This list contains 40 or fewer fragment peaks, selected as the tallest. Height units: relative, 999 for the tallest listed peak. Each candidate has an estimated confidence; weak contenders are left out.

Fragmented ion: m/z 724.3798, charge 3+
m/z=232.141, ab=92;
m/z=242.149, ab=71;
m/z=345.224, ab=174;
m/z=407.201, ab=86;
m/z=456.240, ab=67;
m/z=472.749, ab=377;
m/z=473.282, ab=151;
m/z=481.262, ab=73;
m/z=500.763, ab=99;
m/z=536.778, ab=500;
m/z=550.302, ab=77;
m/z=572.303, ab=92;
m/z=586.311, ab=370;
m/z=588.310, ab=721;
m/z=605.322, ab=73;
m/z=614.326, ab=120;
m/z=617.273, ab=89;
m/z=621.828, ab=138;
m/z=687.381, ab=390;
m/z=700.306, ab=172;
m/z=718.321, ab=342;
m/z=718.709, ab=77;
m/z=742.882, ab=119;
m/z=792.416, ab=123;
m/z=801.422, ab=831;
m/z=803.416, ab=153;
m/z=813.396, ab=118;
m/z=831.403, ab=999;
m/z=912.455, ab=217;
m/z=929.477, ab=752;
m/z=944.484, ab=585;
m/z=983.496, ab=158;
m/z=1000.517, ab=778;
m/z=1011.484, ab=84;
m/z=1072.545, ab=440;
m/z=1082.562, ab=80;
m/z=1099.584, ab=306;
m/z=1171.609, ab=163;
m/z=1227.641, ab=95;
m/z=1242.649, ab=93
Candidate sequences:
1) KAAC(cam)DATLLQVAQNVDQIGR: almost certain
Chemical formula: C90H155N29O31S
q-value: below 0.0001
Neutral mass: 2170.118 Da
Order not shown by the fragments: K1-A6, G19-R20
Fragment assignments: 232.141 = y2, 242.149 = int(LQ), 345.224 = y3, 407.201 = b8-H2O(2+), 456.240 = y8-H2O(2+), 472.749 = b9(2+), 473.282 = y4, 500.763 = y9(2+), 536.778 = b10(2+), 550.302 = y10(2+), 586.311 = b11(2+), 588.310 = y5, 605.322 = y11-H2O(2+), 614.326 = y11(2+), 617.273 = b6, 621.828 = b12(2+), 687.381 = y6, 700.306 = b7-H2O, 718.321 = b7, 718.709 = p-NH3(3+), 742.882 = b14(2+), 792.416 = b15(2+), 801.422 = y7, 813.396 = b8-H2O, 831.403 = b8, 912.455 = y8-NH3, 929.477 = y8, 944.484 = b9, 983.496 = y9-NH3, 1000.517 = y9, 1072.545 = b10, 1082.562 = y10-NH3, 1099.584 = y10, 1171.609 = b11, 1227.641 = y11, 1242.649 = b12

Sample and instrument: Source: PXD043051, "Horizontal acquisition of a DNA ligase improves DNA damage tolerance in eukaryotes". Sample species: Adineta vaga. The sample: material: whole animal soluble protein extract. The peptides result from digestion with trypsin. For these measurements the instrument was timsTOF Pro.